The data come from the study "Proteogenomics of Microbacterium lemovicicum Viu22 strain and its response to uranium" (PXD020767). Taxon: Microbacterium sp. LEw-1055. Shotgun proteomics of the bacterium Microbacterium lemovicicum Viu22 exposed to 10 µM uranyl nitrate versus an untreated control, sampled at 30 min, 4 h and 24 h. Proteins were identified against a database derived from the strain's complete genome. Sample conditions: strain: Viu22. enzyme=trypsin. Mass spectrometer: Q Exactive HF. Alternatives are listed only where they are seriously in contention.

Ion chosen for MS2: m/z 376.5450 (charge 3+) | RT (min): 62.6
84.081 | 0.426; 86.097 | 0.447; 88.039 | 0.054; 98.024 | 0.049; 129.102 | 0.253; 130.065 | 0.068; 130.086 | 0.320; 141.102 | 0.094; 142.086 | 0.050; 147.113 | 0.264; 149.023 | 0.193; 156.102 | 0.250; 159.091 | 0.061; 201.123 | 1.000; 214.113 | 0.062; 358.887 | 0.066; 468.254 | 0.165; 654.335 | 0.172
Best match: SLAYHAGLPAK - possible
Fragment assignments: 147.113: y1, 201.123: b2, 129.102: y1-H2O, 130.086: y1-NH3, 84.081: immonium K-NH3, 86.097: immonium L/I